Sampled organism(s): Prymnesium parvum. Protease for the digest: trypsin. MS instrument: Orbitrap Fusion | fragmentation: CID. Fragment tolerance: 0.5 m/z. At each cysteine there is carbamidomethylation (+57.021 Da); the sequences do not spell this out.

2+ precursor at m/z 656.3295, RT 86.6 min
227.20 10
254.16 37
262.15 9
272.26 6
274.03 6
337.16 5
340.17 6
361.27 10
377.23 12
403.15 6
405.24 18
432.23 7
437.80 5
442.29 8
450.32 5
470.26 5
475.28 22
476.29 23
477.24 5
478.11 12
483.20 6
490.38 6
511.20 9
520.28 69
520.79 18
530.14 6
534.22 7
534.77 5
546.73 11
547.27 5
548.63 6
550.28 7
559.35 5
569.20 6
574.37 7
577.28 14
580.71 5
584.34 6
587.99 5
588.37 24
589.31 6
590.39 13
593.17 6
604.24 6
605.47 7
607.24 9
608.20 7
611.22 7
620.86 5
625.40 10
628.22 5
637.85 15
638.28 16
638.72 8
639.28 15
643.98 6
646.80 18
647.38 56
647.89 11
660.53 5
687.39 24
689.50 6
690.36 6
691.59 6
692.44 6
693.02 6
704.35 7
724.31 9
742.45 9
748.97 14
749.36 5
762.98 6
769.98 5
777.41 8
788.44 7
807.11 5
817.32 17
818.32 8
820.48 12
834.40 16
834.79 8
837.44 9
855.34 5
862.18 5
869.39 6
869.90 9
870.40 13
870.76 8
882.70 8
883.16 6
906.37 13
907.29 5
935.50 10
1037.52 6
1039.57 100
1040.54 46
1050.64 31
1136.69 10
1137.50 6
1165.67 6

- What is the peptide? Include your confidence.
  FNDTFVLNVDK
Posterior probability: 99%

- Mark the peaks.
  y_3 361.27
y_4 475.28
y_5 588.37
y_6 687.39
y_7 834.40
y_8 935.50
y_9 1050.64
b_3 377.23
b_4 478.11
b_5 625.40
b_6 724.31
b_7 837.44
b_10 1165.67
b_5-18 607.24
b_7-17 820.48
a_4 450.32
b_2 or y_2 262.15
prec-18^2 647.38
y_5 isotope 589.31

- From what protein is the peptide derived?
  IPT/TIG domain-containing protein (AB1Y20_017818, A0AB34JN64), residues 115 to 125.